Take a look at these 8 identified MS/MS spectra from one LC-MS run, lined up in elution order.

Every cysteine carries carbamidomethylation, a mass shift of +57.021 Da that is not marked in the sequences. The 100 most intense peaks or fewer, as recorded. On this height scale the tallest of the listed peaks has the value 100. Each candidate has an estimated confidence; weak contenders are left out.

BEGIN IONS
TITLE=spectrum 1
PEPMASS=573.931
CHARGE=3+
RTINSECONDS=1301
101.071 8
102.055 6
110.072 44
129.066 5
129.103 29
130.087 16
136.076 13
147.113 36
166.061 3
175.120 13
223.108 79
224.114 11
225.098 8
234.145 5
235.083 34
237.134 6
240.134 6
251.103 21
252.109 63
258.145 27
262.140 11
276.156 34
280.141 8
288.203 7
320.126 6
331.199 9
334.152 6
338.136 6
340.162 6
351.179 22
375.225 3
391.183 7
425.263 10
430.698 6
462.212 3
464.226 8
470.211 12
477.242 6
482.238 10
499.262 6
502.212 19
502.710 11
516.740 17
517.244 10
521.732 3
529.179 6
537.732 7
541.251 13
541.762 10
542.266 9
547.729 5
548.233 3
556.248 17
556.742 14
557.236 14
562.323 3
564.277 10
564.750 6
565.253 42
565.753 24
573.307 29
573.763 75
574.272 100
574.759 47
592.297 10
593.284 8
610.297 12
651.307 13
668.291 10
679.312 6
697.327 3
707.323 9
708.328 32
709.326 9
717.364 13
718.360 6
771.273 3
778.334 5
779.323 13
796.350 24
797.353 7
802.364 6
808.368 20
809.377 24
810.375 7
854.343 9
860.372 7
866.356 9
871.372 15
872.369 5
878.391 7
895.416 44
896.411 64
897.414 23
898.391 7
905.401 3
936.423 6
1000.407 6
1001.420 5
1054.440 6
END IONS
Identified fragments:
ion	m/z
y1	147.113
y2	234.145
y5	592.297
y6	707.323
y7	808.368
y8	936.423
b2	225.098
b5	482.238
b6	610.297
b7	697.327
b11^2+	564.750
y1-H2O	129.103
y1-NH3	130.087
b5-H2O	464.226
b7-H2O	679.312
b7-H2O^2+	340.162
b15-H2O^2+	778.334
immonium Q	101.071
immonium E	102.055
immonium H	110.072
Possible sequences:
  HSVSAQSSQTDTEQSK (prob. 0.99)
Elemental formula: C67H110N22O31; Matched intensity: 16%; Neutral mass: 1718.771 Da

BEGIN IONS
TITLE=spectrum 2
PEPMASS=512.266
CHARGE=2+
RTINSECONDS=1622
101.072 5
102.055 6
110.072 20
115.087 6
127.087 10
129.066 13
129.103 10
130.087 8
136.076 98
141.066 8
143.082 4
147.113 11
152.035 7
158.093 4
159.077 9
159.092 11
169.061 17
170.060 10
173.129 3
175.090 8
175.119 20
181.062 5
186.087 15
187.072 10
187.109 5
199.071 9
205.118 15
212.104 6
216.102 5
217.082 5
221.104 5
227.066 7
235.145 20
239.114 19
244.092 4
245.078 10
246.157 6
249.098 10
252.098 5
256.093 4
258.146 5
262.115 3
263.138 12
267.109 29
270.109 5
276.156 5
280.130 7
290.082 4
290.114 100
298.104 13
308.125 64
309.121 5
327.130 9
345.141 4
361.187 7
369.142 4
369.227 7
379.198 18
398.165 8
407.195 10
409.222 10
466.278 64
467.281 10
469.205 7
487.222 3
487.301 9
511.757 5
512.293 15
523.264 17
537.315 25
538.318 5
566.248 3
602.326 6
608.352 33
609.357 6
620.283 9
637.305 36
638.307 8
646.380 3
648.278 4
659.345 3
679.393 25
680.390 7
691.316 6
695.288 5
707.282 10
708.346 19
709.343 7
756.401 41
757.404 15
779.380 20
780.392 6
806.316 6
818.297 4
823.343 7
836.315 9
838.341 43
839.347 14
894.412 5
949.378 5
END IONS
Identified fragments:
ion	m/z
y1	175.119
y3	369.227
y4	466.278
y5	537.315
y6	608.352
y7	679.393
b2	187.072
b3	244.092
b4	345.141
y1-NH3	158.093
b2-H2O	169.061
b4-H2O	327.130
b5-H2O	398.165
b6-H2O	469.205
a2	159.077
y4 13C	467.281
y5 13C	538.318
y6 13C	609.357
Possible sequences:
  ADGTAAAPPPR (prob. 0.99)
Elemental formula: C43H70N14O15; Matched intensity: 20%; Neutral mass: 1022.517 Da
Another precursor seems to contribute: EDAANNYAR [z=2] - b2 245.078, y2 246.157, y3 409.222, y4 523.264, y5 637.305, y6 708.346, y7 779.380, y8 894.412

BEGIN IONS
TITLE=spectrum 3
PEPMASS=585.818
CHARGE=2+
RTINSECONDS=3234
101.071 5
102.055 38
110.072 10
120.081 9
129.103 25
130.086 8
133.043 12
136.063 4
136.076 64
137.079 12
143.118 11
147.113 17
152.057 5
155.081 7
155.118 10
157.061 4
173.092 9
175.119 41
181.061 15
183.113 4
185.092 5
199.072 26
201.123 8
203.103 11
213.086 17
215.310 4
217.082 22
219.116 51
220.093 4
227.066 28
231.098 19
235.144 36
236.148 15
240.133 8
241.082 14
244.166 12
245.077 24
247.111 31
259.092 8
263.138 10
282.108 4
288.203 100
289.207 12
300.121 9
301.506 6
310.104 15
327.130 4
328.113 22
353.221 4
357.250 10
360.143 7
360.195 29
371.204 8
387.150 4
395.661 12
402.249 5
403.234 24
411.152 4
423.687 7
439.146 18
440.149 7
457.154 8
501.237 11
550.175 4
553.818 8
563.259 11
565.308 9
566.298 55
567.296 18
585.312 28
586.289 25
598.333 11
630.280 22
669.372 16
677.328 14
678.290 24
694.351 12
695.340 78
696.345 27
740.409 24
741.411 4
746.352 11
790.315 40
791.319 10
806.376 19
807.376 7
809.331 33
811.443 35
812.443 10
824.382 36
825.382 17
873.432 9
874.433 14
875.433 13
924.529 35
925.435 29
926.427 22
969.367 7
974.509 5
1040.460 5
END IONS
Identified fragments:
ion	m/z
y1	147.113
y3	371.204
y6	598.333
y7	669.372
y8	740.409
y9	811.443
y10	924.529
b2	247.111
b3	360.195
y1-H2O	129.103
y1-NH3	130.086
b2-CH4SO	183.113
a2	219.116
prec-CH4SO^2+	553.818
immonium H	110.072
y8 13C	741.411
y9 13C	812.443
Possible sequences:
  M(+15.99)VLAAAGGISHK (prob. 0.99)
Elemental formula: C50H87N15O15S; Matched intensity: 19%; Neutral mass: 1169.621 Da

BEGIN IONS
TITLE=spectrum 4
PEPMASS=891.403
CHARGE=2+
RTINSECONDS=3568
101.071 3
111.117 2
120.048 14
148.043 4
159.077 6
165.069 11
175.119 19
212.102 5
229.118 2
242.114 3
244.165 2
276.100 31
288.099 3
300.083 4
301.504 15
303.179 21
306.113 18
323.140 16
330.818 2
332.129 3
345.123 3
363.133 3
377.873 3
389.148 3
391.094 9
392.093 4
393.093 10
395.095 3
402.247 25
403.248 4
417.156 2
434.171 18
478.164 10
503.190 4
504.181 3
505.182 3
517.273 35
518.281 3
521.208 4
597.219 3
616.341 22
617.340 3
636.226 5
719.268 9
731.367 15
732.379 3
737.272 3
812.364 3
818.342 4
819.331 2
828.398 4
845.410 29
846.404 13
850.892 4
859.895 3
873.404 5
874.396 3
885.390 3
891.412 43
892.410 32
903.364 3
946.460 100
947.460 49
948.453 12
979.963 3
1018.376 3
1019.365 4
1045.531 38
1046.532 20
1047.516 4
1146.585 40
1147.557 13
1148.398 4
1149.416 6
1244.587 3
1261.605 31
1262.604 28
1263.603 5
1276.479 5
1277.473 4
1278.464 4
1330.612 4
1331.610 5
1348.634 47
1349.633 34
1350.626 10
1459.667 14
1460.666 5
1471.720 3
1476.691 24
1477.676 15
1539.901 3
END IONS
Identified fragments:
ion	m/z
y1	175.119
y2	303.179
y3	402.247
y4	517.273
y5	616.341
y6	731.367
y7	845.410
y8	946.460
y9	1045.531
y10	1146.585
y11	1261.605
y12	1348.634
y13	1476.691
y14^2+	812.364
b2	159.077
b3	306.113
b4	434.171
b5	521.208
b6	636.226
b7	737.272
y11-NH3	1244.587
y12-H2O	1330.612
y12-NH3	1331.610
y13-NH3	1459.667
b3-CH4SO	242.114
b3-H2O	288.099
b5-H2O	503.190
b5-NH3	504.181
b7-H2O	719.268
b8-H2O	818.342
b8-NH3	819.331
int M(+15.99)Q	276.100
int M(+15.99)QS-H2O	345.123
int M(+15.99)QS	363.133
int M(+15.99)QSD	478.164
immonium Q	101.071
y3 13C	403.248
y4 13C	518.281
y5 13C	617.340
y8 13C	947.460
y9 13C	1046.532
y11 13C	1262.604
y11 13C2	1263.603
y12 13C	1349.633
y12 13C2	1350.626
y13-NH3 13C	1460.666
Possible sequences:
  SAM(+15.99)QSDTVTNDVDVQR (prob. 0.99)
Elemental formula: C69H116N22O31S; Matched intensity: 71%; Neutral mass: 1780.791 Da

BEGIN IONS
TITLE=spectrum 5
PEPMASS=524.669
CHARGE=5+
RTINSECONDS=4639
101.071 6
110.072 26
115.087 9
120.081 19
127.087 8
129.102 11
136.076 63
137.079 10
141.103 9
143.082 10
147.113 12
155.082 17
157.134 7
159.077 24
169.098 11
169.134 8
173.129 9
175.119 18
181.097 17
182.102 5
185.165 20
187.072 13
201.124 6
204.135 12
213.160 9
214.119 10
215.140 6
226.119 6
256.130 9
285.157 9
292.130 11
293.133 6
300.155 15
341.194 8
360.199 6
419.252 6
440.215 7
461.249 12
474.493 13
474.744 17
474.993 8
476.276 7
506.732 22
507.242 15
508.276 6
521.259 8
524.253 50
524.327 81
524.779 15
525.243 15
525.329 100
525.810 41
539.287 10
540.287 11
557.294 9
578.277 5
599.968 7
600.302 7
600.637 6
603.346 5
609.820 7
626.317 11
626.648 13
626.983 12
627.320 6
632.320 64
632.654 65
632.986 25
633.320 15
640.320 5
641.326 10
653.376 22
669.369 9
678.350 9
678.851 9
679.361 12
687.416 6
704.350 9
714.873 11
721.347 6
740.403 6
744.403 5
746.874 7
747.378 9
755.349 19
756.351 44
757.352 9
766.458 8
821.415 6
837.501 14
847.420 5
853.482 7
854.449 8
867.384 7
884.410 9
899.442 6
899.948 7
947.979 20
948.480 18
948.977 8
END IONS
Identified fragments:
ion	m/z
y1	147.113
y2	204.135
y3	341.194
y6	669.369
y7	740.403
y8	854.449
y12^2+	609.820
y13^2+	678.350
y14^2+	746.874
y17^2+	899.442
y17^3+	599.968
y18^2+	947.979
y18^3+	632.320
b2	187.072
b3	300.155
b6	557.294
y1-H2O	129.102
b6-H2O	539.287
a2	159.077
prec-NH3^5+	521.259
int GPA	226.119
int TGP	256.130
immonium Q	101.071
immonium H	110.072
immonium F	120.081
y17^3+ 13C	600.302
y17^3+ 13C2	600.637
y18^3+ 13C	632.654
y18^3+ 13C2	632.986
y18^3+ 13C3	633.320
y13^2+ 13C	678.851
y14^2+ 13C	747.378
y17^2+ 13C	899.948
y18^2+ 13C	948.480
y18^2+ 13C2	948.977
Possible sequences:
  DAIVTGPAPGTFHHGLGHNASQLHGK (prob. 0.99)
Elemental formula: C115H175N37O34; Matched intensity: 34%; Neutral mass: 2618.309 Da

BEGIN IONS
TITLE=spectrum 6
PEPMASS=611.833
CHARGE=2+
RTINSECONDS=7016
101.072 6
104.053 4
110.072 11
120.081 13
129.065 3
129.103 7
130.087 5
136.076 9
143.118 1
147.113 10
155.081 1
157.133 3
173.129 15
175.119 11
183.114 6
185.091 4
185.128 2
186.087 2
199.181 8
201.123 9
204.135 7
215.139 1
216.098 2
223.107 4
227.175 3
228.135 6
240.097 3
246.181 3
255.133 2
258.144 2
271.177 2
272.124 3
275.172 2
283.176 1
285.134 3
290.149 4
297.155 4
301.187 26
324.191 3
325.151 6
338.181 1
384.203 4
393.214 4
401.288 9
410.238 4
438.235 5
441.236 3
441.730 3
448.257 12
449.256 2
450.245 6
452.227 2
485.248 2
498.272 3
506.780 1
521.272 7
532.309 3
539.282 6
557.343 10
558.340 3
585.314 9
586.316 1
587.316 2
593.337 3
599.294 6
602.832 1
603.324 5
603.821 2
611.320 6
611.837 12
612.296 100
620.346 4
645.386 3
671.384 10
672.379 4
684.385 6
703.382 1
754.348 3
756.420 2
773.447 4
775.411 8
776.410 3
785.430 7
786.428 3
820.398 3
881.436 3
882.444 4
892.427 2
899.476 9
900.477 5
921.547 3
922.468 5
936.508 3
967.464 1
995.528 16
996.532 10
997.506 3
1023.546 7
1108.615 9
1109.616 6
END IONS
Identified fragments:
ion	m/z
y1	147.113
y2	204.135
y3	301.187
y4	448.257
y5	585.314
y6	684.385
y7	785.430
y7^2+	393.214
y8	899.476
y8^2+	450.245
y9^2+	506.780
b3	324.191
b4	438.235
b5	539.282
b7	775.411
b8	922.468
y1-H2O	129.103
y1-NH3	130.087
y3-H2O	283.176
y8-NH3	882.444
y8-H2O^2+	441.236
y8-NH3^2+	441.730
y9-NH3	995.528
y9-NH3^2+	498.272
b5-H2O	521.272
b6-H2O	620.346
a2	183.114
a4	410.238
prec-H2O^2+	602.832
prec-NH3^2+	603.324
prec^2+	611.837
int PG	155.081
int TV-CO	173.129
int TV	201.123
int NT	216.098
int IN	228.135
int HF	285.134
int TVH	338.181
int VHF	384.203
int NTVH	452.227
int TVHF	485.248
immonium Q	101.072
immonium H	110.072
immonium F	120.081
y4 13C	449.256
y5 13C	586.316
prec-NH3^2+ 13C	603.821
b7 13C	776.410
y7 13C	786.428
y8 13C	900.477
y9-NH3 13C	996.532
Possible sequences:
  (-17.03)-QVINTVHFPGK (prob. 0.99)
Elemental formula: C57H87N15O15; Matched intensity: 51%; Neutral mass: 1221.651 Da

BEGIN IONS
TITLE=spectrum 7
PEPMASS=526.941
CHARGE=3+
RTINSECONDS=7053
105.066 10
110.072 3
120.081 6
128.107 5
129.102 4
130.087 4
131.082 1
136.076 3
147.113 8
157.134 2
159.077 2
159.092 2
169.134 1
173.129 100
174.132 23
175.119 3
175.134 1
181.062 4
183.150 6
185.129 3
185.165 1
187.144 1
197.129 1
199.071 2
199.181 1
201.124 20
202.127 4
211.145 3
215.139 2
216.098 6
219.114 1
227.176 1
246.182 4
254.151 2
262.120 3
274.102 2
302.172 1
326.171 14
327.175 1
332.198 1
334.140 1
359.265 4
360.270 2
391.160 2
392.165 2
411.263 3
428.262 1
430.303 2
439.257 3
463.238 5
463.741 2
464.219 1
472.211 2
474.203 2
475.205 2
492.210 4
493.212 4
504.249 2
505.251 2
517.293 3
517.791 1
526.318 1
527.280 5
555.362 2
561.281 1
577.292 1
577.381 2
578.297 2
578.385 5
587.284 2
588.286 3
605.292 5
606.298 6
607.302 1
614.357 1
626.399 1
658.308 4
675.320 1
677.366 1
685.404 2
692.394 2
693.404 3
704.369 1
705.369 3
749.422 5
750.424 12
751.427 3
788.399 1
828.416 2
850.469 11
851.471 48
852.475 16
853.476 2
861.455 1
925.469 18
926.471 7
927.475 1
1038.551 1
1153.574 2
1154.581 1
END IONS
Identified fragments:
ion	m/z
y1	175.119
y3	472.211
y5	658.308
y7	828.416
y8	925.469
y8^2+	463.238
y9	1038.551
y10	1153.574
y10^2+	577.292
b2	216.098
b2-NH3	199.071
immonium H	110.072
y8^2+ 13C	463.741
y8 13C	926.471
y8 13C2	927.475
y10 13C	1154.581
Possible sequences:
  SQPIDIPGLSVCHR (prob. 0.90)
Elemental formula: C67H111N21O21S; Matched intensity: 12%; Neutral mass: 1577.801 Da

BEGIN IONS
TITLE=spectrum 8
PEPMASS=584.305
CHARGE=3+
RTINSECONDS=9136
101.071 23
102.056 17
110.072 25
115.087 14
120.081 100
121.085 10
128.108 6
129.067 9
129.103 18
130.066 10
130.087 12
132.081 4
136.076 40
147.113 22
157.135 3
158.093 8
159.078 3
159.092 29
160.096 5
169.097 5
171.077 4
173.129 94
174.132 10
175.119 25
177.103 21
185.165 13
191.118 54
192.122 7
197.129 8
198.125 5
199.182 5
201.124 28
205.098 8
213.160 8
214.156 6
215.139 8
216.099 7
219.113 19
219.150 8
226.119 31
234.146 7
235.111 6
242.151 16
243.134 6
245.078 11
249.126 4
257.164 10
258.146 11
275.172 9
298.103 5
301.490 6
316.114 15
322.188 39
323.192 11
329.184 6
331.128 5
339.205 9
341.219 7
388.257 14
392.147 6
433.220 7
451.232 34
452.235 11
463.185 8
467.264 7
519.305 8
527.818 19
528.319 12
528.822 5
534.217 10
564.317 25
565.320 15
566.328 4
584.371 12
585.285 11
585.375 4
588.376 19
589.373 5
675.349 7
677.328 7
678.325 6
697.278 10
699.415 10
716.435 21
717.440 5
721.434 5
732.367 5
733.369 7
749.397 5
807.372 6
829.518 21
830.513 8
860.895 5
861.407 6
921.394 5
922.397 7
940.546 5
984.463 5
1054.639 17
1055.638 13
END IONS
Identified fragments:
ion	m/z
y1	147.113
y2	275.172
y3	388.257
y5	588.376
y6	716.435
y7	829.518
y9	1054.639
y9^2+	527.818
b2	219.113
b4	463.185
b5	534.217
b6	697.278
b8	922.397
y1-H2O	129.103
y1-NH3	130.087
y2-H2O	257.164
y2-NH3	258.146
y8-NH3	940.546
y9-NH3^2+	519.305
a2	191.118
int EDA-H2O	298.103
int EDA	316.114
int LQS	329.184
int PQL	339.205
int FED	392.147
int PQLQ	467.264
immonium Q	101.071
immonium E	102.056
immonium F	120.081
immonium Y	136.076
immonium F 13C	121.085
a2 13C	192.122
y9^2+ 13C	528.319
y9^2+ 13C2	528.822
y6 13C	717.440
y9 13C	1055.638
Possible sequences:
  AFEDAYPQLQSIIQK (prob. 0.99)
Elemental formula: C80H123N19O25; Matched intensity: 44%; Neutral mass: 1749.893 Da

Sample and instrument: Sample conditions: organism: Gallus gallus; fraction: high-pH fraction 7. The proteins had been digested by trypsin. Precursors were fragmented using HCD; instrument: Q Exactive.